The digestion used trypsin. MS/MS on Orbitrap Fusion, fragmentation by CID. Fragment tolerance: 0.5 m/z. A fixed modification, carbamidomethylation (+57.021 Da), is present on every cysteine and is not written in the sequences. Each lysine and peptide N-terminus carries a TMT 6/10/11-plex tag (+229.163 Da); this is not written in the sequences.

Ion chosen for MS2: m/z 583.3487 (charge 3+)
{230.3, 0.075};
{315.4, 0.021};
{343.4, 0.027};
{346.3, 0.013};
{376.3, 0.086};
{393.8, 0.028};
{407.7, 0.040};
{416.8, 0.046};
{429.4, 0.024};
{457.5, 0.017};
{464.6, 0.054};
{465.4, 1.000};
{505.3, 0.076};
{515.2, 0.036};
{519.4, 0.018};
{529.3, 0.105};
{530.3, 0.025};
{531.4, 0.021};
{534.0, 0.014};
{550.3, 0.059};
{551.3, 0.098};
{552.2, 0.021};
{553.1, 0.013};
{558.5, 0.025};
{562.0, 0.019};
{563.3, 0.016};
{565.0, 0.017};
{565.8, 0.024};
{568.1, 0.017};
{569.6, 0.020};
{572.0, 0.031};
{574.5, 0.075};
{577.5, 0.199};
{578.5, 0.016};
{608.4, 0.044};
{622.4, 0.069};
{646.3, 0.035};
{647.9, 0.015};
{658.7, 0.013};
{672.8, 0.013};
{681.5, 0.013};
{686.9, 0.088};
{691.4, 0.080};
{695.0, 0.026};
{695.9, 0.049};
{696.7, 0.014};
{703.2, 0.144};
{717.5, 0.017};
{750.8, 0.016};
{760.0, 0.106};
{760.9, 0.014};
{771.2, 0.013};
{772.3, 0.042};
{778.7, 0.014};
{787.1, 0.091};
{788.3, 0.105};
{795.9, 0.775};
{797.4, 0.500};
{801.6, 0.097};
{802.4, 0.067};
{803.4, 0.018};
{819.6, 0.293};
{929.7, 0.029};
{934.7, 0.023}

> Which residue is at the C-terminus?
Lysine, symbol K.

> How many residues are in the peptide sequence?
The peptide is 8 residues long.

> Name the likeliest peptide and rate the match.
LNKDQWEK (confidence 0.99)

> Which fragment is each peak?
465.4 = b4(2+) | 819.6 = y4 | 577.5 = precursor-H2O(3+) | 703.2 = y7(2+) | 529.3 = b5(2+) | 686.9 = b7(2+) | 376.3 = y1 | 691.4 = y3 | 505.3 = y2 | 622.4 = b6(2+) | 646.3 = y6(2+) | 929.7 = b4 | 343.4 = b1 | 429.4 = a2 | 934.7 = y5 | 315.4 = a1

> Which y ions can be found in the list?
y1, y2, y3, y4, y5, y6 and y7.

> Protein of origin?
Uncharacterized protein (PAPYR_9373, A0ABQ8U8I2), residues 346 to 353.

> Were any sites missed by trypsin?
Number missed: 1, directly after K3.

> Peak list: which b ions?
b1, b4, b5, b6 and b7.